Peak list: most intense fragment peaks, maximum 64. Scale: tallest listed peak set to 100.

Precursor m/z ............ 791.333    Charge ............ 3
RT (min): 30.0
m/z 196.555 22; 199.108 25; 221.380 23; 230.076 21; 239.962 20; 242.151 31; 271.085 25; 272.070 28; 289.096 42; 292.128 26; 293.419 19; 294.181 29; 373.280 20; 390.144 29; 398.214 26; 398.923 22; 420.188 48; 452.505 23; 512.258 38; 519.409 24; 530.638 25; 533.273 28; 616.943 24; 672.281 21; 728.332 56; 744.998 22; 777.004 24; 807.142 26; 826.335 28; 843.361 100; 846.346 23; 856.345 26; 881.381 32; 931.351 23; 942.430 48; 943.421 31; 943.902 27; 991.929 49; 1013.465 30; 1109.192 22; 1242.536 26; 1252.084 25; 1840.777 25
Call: QC(+57.02)TPPVTDAC(+57.02)DNAVDTDNHNK
Est. probability: 99%
Molecular formula: C93H146N30O39S2
Matched intensity: 49%
Species: Sparus aurata
Measured neutral mass: 2370.977 Da
Stretches of unproven order: Q1-C2, P4-C10, D11-N12, T16-D17, H19-K21
Peak assignments:
TP internal: 199.108
DN internal: 230.076
b2-H2O: 271.085
b2-NH3: 272.070
b2: 289.096
PPV internal: 294.181
b3: 390.144
y3: 398.214
y4: 512.258
y6: 728.332
y7-NH3: 826.335
y7: 843.361
b8-H2O: 881.381
y8: 942.430
y18^2: 991.929
y9: 1013.465
y11: 1242.536

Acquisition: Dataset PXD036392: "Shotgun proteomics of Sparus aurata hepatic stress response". The sample material stems from Sparus aurata. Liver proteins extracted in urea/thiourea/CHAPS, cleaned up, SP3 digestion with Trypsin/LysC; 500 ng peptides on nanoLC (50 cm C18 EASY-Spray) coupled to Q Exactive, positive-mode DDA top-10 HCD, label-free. Experimental condition: material: liver; trial: net handling; time: 45 days. Enzyme: trypsin. Acquired on Q Exactive.